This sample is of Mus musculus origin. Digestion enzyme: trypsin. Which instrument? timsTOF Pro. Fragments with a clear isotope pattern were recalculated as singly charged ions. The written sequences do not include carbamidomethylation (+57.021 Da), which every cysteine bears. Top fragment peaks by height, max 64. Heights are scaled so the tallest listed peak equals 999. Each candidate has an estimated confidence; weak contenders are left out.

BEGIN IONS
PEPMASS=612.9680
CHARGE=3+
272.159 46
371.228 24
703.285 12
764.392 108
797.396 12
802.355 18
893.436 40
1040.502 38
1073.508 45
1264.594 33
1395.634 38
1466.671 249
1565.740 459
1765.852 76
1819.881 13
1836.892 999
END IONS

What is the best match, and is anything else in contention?
AK(lac)VAMSHFEPSEYIR
Assignment confidence: highly likely

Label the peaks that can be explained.
272.159 -> b2, 371.228 -> b3, 764.392 -> y6, 797.396 -> b7, 893.436 -> y7, 1040.502 -> y8, 1073.508 -> b9, 1264.594 -> y10, 1395.634 -> y11, 1466.671 -> y12, 1565.740 -> y13, 1765.852 -> y14, 1836.892 -> p

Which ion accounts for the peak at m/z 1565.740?
Ion: y13. m/z: 1565.740. Corresponds to the last 13 residues (VAMSHFEPSEYIR), charge 1+.